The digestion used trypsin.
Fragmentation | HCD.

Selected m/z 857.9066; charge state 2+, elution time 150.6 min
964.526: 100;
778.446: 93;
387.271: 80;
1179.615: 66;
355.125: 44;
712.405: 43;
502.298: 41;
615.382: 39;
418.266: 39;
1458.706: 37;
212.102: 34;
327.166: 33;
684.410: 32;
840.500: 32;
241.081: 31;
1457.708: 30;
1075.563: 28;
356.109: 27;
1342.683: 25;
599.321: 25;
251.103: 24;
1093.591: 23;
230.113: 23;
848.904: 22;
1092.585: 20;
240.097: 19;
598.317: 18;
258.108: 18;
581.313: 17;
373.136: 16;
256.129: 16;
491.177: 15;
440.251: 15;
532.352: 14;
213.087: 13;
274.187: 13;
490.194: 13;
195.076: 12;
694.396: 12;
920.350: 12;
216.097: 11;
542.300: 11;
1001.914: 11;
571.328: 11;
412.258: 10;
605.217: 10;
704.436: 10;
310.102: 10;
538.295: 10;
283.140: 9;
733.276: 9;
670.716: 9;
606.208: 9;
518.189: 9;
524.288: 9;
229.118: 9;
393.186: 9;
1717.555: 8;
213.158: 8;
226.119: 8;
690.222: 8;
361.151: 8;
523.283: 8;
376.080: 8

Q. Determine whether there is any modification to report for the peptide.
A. No modification to report.

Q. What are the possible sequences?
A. {"QEDYSQWYIDLVR": "99%"}

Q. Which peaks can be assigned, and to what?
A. 274.187 (y2), 387.271 (y3), 502.298 (y4), 615.382 (y5), 778.446 (y6), 964.526 (y7), 1092.585 (y8), 1179.615 (y9), 1342.683 (y10), 1457.708 (y11), 258.108 (b2), 373.136 (b3), 1075.563 (y8-NH3), 240.097 (b2-H2O), 241.081 (b2-NH3), 355.125 (b3-H2O), 356.109 (b3-NH3), 518.189 (b4-H2O), 605.217 (b5-H2O), 606.208 (b5-NH3), 733.276 (b6-H2O), 920.350 (b7-NH3), 230.113 (a2), 848.904 (prec-H2O 2+), 213.158 (int LV), 216.097 (int SQ), 229.118 (int ID), 251.103 (int YS), 1093.591 (y8 13C), 1458.706 (y11 13C)